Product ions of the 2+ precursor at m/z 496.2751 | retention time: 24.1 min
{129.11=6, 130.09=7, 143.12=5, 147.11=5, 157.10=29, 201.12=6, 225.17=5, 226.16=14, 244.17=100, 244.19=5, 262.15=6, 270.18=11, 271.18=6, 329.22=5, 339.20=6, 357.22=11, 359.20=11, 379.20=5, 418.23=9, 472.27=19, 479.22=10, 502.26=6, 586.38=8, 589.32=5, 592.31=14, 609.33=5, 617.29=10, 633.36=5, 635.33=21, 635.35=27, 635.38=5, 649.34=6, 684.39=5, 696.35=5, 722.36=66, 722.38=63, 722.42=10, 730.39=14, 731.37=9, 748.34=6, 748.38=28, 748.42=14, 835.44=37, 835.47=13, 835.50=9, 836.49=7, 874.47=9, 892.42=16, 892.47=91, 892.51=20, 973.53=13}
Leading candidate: VGLSYLDPK
Estimated confidence: confident
Alternatives: nothing close
Modified residues: none; Calculated mass: 990.5386 Da; Error: -3.0 ppm; Neutral mass: 990.536 Da
Fragment matches: y2 244.17, y3 359.20, y4 472.27, y5 635.35, y6 722.38, y7 835.47, y7(2+) 418.23, y8 892.47, b2 157.10, b3 270.18, b4 357.22, b6 633.36, b7 748.38, y1-17 130.09, y2-18 226.16, y8-18 874.47, b4-18 339.20, b5-18 502.26, b7-18 730.39, a2 129.11, a4 329.22, internal LS 201.12, internal SYLD 479.22

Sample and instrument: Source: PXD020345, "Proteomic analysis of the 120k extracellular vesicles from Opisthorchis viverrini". The biological source of the sample is Opisthorchis viverrini. Recorded for this sample: material: 120k extracellular vesicles from adult worm excretory/secretory products; medium: RPMI 1640 with 1% glucose; extract: intravesicular cargo proteins (sonication release); fraction: gel slice 4. The protein sample was treated with trypsin for digestion. For these measurements the instrument was TripleTOF 6600.